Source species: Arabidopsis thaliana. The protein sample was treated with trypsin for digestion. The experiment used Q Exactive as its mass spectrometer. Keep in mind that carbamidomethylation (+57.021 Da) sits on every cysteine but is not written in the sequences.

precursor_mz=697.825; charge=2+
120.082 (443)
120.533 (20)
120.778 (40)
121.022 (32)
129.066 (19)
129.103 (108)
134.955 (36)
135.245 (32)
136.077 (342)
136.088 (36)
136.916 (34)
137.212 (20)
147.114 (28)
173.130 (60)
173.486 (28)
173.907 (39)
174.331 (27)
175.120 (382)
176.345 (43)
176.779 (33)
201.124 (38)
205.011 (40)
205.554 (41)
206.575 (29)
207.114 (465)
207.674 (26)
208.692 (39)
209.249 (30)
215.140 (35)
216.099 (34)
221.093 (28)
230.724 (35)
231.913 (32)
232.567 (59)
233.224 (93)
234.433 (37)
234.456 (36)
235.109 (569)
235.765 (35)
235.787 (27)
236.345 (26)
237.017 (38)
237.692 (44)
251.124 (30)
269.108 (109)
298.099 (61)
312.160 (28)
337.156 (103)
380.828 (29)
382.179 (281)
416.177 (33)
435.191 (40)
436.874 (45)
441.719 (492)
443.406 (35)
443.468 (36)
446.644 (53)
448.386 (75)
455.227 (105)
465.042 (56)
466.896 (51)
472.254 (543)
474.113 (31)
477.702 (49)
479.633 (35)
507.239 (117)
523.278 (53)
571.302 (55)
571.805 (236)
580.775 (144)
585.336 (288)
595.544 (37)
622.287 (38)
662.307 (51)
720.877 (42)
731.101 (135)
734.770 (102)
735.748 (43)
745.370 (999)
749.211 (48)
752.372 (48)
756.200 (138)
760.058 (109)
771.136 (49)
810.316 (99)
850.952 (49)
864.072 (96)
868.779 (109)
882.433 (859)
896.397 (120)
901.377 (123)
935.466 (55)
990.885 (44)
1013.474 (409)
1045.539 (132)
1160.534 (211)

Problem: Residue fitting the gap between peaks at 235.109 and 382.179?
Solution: Observed 147.070, residue mass 147.068, matched to phenylalanine (F).

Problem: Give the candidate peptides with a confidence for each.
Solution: AYFMHCLPAER, confident, 99%

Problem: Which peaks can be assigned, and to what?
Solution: 120.082: immonium F | 136.077: immonium Y | 175.120: y1 | 207.114: a2 | 235.109: b2 | 269.108: internal-MH | 298.099: internal-HC | 382.179: b3 | 416.177: internal-FMH | 441.719: y7++ | 455.227: y4-NH3 | 472.254: y4 | 507.239: y8++ | 580.775: y9++ | 585.336: y5 | 662.307: y10++ | 745.370: y6 | 810.316: b6 | 882.433: y7 | 1013.474: y8 | 1160.534: y9

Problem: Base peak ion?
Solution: The ion observed at m/z 745.370 is y6. It represents the last 6 residues (CLPAER), charge 1+.